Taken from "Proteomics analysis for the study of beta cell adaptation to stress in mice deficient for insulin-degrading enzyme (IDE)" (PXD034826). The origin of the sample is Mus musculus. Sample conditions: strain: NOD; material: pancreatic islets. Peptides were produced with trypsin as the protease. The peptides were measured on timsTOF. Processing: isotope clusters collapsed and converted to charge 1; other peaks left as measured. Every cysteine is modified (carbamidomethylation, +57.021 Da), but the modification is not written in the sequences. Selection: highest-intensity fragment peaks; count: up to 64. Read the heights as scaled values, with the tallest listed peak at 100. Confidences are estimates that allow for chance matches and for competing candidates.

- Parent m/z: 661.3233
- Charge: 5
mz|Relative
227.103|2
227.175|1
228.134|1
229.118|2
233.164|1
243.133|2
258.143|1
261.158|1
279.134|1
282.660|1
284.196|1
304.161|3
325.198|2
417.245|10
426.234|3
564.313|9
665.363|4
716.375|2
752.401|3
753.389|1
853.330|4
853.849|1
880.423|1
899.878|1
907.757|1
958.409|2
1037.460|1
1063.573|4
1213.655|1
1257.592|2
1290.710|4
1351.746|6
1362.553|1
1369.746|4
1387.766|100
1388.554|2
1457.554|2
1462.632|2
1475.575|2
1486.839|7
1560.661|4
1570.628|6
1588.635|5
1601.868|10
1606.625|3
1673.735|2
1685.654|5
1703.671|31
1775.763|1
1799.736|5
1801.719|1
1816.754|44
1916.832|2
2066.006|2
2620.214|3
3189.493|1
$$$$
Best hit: IPEDEIWQPEPESLDVPARPITSTFLER with a calcium ion in place of two protons (+37.947 Da); the site is not settled
Confidence: 40%
Next best: -
Marked peaks:
m/z 227.103: internal PE
m/z 229.118: internal LD
m/z 233.164: internal FL-CO
m/z 243.133: internal EI
m/z 261.158: internal FL
m/z 282.660: y4(2+)
m/z 304.161: y2
m/z 325.198: internal PAR
m/z 417.245: y3
m/z 564.313: y4
m/z 665.363: y5
m/z 752.401: y6
m/z 1063.573: y9
m/z 1290.710: y11
m/z 1369.746: y12-H2O
m/z 1387.766: y12
m/z 1486.839: y13
m/z 1570.628: b13-H2O
m/z 1588.635: b13
m/z 1601.868: y14
m/z 1799.736: b15-NH3
m/z 1816.754: b15
m/z 2066.006: y18
m/z 2620.214: b23-H2O
m/z 3189.493: y27